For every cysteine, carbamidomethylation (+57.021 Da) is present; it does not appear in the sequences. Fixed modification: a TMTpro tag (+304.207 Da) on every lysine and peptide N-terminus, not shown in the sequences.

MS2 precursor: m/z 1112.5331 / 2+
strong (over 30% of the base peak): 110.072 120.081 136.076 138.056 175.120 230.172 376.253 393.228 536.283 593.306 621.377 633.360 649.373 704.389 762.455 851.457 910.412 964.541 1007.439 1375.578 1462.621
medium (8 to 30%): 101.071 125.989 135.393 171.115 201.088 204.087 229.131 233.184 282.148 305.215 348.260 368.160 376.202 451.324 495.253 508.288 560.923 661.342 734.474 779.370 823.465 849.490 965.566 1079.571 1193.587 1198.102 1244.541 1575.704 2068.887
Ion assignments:
  120.081 immonium F
  136.076 immonium Y
  175.120 y1
  201.088 int. EA
  229.131 y2-NH3
  305.215 tag ion
  348.260 a1
  376.202 y3-NH3
  376.253 b1
  393.228 y3
  508.288 a2
  536.283 b2
  593.306 y5
  621.377 a3
  649.373 b3
  762.455 b4
  779.370 y7
  849.490 b5
  910.412 y8
  1007.439 y9-NH3
  1244.541 y11
  1375.578 y12
  1462.621 y13
  1575.704 y14
Peptide matches:
  ACLISMGYNMGEAEFAR 0.99
Elemental formula: C89[13C]7H151N23[15N]2O29S3 | Error: +3.1 ppm | Share of listed intensity explained: 59% | Backbone bonds with an ion: 11 of 16 | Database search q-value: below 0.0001 | Source protein: F-actin cross-linking protein (Actn1, A1BN54) | Protein positions: 773-789 | Measured neutral mass: 2223.052 Da

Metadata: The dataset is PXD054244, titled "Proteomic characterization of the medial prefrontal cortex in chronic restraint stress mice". The sample derives from Mus musculus. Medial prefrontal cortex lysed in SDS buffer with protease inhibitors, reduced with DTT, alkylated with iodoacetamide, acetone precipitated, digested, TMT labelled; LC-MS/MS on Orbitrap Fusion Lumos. The sample: material: medial prefrontal cortex. Peptides were produced with trypsin as the protease. The spectra were recorded on Orbitrap Fusion Lumos.